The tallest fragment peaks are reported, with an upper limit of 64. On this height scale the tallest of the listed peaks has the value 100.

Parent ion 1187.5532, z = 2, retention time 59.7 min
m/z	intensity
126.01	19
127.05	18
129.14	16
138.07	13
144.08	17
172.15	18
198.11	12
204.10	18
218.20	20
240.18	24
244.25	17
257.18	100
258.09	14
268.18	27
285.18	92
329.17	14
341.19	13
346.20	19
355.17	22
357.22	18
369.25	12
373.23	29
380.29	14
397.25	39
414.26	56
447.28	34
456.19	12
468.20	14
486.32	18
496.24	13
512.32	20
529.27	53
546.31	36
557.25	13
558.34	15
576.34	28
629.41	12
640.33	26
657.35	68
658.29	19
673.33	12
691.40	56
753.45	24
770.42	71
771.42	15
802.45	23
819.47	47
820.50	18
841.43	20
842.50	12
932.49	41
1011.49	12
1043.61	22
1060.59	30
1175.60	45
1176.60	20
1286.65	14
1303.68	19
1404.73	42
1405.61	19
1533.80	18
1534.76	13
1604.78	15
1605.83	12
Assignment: [+57.0215]-NLEDQLAETQDQLQDETQAK
Certainty: fair
Measured neutral mass: 2373.092 Da
Fragment ions: y1-H2O 129.14, a1 144.08, b1 172.15, y2 218.20, a2 257.18, b2-NH3 268.18, b2 285.18, y3 346.20, b3-NH3 397.25, b3 414.26, y4 447.28, b4-NH3 512.32, b4 529.27, y5-H2O 558.34, y5 576.34, a5 629.41, b5-NH3 640.33, b5 657.35, b5 M+1 658.29, y6-H2O 673.33, y6 691.40, b6-NH3 753.45, b6 770.42, b6 M+1 771.42, y7-NH3 802.45, y7 819.47, y7 M+1 820.50, b7 841.43, b7 M+1 842.50, y8 932.49, a9 or y9-NH3 1043.61, y9 1060.59, y10 1175.60, y10 M+1 1176.60, y11-NH3 or a11 1286.65, y11 1303.68, y12 1404.73, y12 M+1 1405.61, y13 1533.80, y13 M+1 1534.76, y14 1604.78, y14 M+1 1605.83

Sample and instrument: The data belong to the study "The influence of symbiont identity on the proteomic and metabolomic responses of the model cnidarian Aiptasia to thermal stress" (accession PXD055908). The origin of the sample is Exaiptasia diaphana. Recorded for this sample: material: host tissue fraction (symbionts removed). The digesting enzyme was trypsin. Data were collected with HCD fragmentation on Orbitrap Fusion Lumos. Fragment masses are of low resolution, good to about 0.5 m/z.